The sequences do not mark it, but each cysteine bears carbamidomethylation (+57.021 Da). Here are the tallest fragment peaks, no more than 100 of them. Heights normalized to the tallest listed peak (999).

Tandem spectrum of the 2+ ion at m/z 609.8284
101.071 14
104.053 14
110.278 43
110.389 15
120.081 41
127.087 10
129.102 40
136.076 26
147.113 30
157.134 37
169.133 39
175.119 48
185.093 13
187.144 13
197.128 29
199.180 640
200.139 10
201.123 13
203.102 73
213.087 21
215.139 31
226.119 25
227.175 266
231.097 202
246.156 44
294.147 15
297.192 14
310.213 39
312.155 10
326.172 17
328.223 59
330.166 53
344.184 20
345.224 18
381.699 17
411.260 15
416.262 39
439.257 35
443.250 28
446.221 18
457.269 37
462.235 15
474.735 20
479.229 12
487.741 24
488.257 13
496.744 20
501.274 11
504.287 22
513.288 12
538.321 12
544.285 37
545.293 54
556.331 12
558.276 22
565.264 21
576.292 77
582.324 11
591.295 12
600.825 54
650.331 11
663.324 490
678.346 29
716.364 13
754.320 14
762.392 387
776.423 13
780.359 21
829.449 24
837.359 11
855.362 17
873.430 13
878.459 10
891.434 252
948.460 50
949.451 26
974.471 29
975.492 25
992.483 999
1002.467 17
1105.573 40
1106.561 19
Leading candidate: LITEVSCAVAR (secure)
PTMs: only the fixed ones | Formula: C51H91N15O17S | Theoretical neutral mass: 1217.6438 Da | Precursor error: -1.3 ppm | Intensity explained: 82% | Cleavages seen: 10 of 10 | Residues the ladder does not order: none
Fragment matches:
| m/z | ion |
|---|---|
| 175.119 | y1 |
| 246.156 | y2 |
| 345.224 | y3 |
| 416.262 | y4 |
| 576.292 | y5 |
| 663.324 | y6 |
| 762.392 | y7 |
| 381.699 | y7(2+) |
| 891.434 | y8 |
| 446.221 | y8(2+) |
| 992.483 | y9 |
| 496.744 | y9(2+) |
| 1105.573 | y10 |
| 227.175 | b2 |
| 328.223 | b3 |
| 457.269 | b4 |
| 556.331 | b5 |
| 873.430 | y8-H2O |
| 974.471 | y9-H2O |
| 487.741 | y9-H2O(2+) |
| 544.285 | y10-H2O(2+) |
| 310.213 | b3-H2O |
| 439.257 | b4-H2O |
| 538.321 | b5-H2O |
| 199.180 | a2 |
| 600.825 | prec-H2O(2+) |
| 187.144 | internal IT-CO |
| 197.128 | internal IT-H2O |
| 203.102 | internal TE-CO |
| 213.087 | internal TE-H2O |
| 215.139 | internal IT |
| 231.097 | internal TE |
| 312.155 | internal TEV-H2O |
| 326.172 | internal ITE-H2O |
| 330.166 | internal TEV |
| 344.184 | internal ITE |
| 443.250 | internal ITEV |
Probable second peptide in the scan: VVEHECTPSILGM[Oxidation]VDK (3+), giving y1 147.113, y5 565.264, y6 678.346, b6 754.320, b7 855.362, y8 878.459

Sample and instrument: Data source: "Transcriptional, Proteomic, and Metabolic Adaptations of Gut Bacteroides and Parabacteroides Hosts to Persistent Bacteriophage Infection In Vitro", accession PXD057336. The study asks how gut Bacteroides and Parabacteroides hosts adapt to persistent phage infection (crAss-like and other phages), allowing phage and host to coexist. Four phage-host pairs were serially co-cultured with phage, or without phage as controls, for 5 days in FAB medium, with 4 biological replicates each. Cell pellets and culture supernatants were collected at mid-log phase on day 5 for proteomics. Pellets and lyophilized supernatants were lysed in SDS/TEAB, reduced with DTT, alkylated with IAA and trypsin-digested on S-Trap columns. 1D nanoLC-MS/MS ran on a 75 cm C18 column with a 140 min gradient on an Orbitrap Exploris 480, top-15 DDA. Cleaved with trypsin. Which instrument and fragmentation? Orbitrap Exploris 480 and HCD.